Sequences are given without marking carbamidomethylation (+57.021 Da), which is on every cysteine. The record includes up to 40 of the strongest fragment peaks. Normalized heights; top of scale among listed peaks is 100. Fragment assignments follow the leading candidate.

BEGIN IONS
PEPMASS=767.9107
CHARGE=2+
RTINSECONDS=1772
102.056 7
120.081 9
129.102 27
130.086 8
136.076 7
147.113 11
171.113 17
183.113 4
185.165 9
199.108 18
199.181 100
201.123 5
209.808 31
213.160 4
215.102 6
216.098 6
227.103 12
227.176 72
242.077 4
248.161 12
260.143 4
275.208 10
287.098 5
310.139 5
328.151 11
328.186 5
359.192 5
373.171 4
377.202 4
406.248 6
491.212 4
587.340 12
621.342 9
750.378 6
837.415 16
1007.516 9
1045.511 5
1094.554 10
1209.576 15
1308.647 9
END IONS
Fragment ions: 147.113 [y1 +K]; 275.208 [y2 +K]; 406.248 [y3 +M]; 621.342 [y5 +SQ]; 750.378 [y6 +E]; 837.415 [y7 +S]; 1007.516 [y9 +GL]; 1094.554 [y10 +S]; 1209.576 [y11 +D]; 1308.647 [y12 +V]; 227.176 [b2 +LL]; 129.102 [y1-H2O]; 130.086 [y1-NH3]; 199.181 [a2]; 171.113 [internal GL]; 183.113 [internal LS-H2O]; 185.165 [internal LV-CO]; 201.123 [internal LS]; 213.160 [internal LV]; 215.102 [internal VD]; 216.098 [internal SQ]; 260.143 [internal MK]; 328.186 [internal LVD]; 373.171 [internal DSGL]; 102.056 [imm E]
Proposed peptide: LLVDSGLSESQMKK - 99%
Mods: none; Monoisotopic mass: 1533.8072 Da; Matched intensity: 72%; Measured neutral mass: 1533.807 Da; Residues the ladder does not order: G6-L7, S10-Q11
Apparently also in the isolation window: TPEYTNENPLETK, charge 2, m/z 768.36; its peaks: 199.108 [b2]; 248.161 [y2]; 328.151 [b3]; 377.202 [y3]; 491.212 [b4]; 587.340 [y5]; 1045.511 [y9]

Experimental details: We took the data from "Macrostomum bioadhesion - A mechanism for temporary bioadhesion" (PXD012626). The biological material was derived from Macrostomum lignano. Sample details: strain: DV1. Proteins were digested with trypsin. How were the spectra acquired? On Q Exactive, using HCD.